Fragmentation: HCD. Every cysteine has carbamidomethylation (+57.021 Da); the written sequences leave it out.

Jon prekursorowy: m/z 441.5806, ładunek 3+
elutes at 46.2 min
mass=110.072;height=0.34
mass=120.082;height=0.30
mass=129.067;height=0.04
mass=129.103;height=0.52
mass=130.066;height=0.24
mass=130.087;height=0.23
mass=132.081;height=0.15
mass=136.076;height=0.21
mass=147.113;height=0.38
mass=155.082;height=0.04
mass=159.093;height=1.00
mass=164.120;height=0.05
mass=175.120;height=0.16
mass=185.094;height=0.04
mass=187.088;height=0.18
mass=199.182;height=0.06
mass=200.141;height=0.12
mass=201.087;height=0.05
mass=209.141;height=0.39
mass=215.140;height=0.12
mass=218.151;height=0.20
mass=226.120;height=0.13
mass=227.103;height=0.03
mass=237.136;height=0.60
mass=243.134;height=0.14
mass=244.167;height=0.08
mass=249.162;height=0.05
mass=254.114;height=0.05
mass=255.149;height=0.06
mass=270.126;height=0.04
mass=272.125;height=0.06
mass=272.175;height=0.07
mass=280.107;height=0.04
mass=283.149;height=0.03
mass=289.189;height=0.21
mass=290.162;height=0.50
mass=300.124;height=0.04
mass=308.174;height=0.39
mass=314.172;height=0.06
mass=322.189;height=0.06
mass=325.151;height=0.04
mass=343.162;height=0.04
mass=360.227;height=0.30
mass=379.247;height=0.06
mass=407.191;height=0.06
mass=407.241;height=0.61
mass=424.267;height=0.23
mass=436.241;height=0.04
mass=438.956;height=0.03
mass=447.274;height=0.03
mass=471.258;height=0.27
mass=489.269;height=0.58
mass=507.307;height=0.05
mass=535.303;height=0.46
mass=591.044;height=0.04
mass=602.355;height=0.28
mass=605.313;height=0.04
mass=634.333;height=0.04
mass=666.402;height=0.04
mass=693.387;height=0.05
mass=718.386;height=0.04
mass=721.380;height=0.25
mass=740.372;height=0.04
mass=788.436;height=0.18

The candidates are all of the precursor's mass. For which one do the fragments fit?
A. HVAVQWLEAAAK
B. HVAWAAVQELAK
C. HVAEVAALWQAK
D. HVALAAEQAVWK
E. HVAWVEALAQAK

A

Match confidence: very strong, 99%
Marked peaks: imm. H 110.072 | y1-H2O 129.103 | y1-NH3 130.087 | y1 147.113 | imm. W 159.093 | y2-H2O 200.141 | int(EA) 201.087 | a2 209.141 | int(LE-CO) 215.140 | y2 218.151 | b2 237.136 | int(LE) 243.134 | int(EAA-H2O) 254.114 | int(EAA) 272.125 | y3 289.189 | b3-H2O 290.162 | b3 308.174 | int(LEA) 314.172 | int(EAAA) 343.162 | y4 360.227 | a4 379.247 | b4 407.241 | y5-H2O 471.258 | y5 489.269 | a5 507.307 | b5 535.303 | y6 602.355 | a6 693.387 | b6 721.380 | y7 788.436